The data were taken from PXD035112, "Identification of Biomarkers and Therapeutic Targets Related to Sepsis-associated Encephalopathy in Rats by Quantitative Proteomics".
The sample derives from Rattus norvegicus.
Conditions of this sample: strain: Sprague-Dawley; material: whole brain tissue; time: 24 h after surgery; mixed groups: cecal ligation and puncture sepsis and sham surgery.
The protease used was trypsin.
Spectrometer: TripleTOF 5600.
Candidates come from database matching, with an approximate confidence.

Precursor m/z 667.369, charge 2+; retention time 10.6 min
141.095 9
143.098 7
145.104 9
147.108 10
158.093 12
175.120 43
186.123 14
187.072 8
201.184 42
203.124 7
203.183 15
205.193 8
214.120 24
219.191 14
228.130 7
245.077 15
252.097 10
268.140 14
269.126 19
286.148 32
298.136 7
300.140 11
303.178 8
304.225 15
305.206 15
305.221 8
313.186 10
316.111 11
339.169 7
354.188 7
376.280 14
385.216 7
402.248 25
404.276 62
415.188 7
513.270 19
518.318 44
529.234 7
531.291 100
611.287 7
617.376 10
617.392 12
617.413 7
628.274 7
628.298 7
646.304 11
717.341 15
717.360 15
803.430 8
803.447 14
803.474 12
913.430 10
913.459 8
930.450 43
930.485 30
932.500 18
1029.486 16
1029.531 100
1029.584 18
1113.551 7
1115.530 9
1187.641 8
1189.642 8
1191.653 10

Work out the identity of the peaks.
- y1 +R, 175.120
- y2 +Q, 303.178
- y3 +V, 402.248
- y4 +E, 531.291
- y5 +D, 646.304
- y6 +A, 717.360
- y8 +NV, 930.450
- b1 +[+304.2054]-V, 404.276
- b2 +N, 518.318
- b3 +V, 617.392
- b5 +AD, 803.447
- b6 +E, 932.500
- y1-NH3, 158.093
- y2-NH3, 286.148
- y3-NH3, 385.216
- y4-H2O, 513.270
- y5-H2O, 628.298
- y8-NH3, 913.430
- a1, 376.280
- internal-NV-CO, 186.123
- internal-AD, 187.072
- internal-NV, 214.120
- internal-DE, 245.077

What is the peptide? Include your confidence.
[+304.2054]-VNVADEVQR (prob. 99%)

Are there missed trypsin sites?
Zero.

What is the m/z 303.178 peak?
The peak at m/z 303.178 is the ion y2, which here means the last 2 residues (QR), charge 1+.